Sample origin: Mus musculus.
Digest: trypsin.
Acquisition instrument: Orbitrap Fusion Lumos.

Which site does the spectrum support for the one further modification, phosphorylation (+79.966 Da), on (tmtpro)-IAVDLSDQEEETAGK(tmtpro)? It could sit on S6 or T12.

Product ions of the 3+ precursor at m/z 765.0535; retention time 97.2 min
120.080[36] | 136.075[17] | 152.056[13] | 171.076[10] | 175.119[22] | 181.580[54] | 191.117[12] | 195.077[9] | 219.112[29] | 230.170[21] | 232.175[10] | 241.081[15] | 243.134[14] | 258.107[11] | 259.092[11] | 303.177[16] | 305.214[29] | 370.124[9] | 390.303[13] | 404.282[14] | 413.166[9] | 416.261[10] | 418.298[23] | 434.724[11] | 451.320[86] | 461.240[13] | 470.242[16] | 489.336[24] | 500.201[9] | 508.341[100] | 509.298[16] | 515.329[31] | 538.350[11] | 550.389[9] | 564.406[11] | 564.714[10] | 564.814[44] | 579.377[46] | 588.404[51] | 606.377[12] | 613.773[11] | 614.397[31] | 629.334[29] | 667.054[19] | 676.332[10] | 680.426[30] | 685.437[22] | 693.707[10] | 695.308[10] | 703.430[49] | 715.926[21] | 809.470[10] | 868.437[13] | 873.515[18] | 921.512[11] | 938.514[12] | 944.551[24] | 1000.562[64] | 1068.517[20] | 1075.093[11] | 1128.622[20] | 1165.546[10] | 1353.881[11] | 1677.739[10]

Ion evidence (y(4) at 680.426, y(5) at 809.470 and y(6) at 938.514) fits S6, not T12. The modification resides on S6; written in full, (tmtpro)-IAVDLS(ph)DQEEETAGK(tmtpro).

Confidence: 99%
Peaks accounted for: 508.341 y(2); 451.320 y(1); 1000.562 b(7)-98; 588.404 b(3); 703.430 b(4); 579.377 y(3); 680.426 y(4); 305.214 cleaved tag; 489.336 b(2); 418.298 b(1); 1128.622 b(8)-98; 390.303 a(1); 938.514 y(6); 809.470 y(5)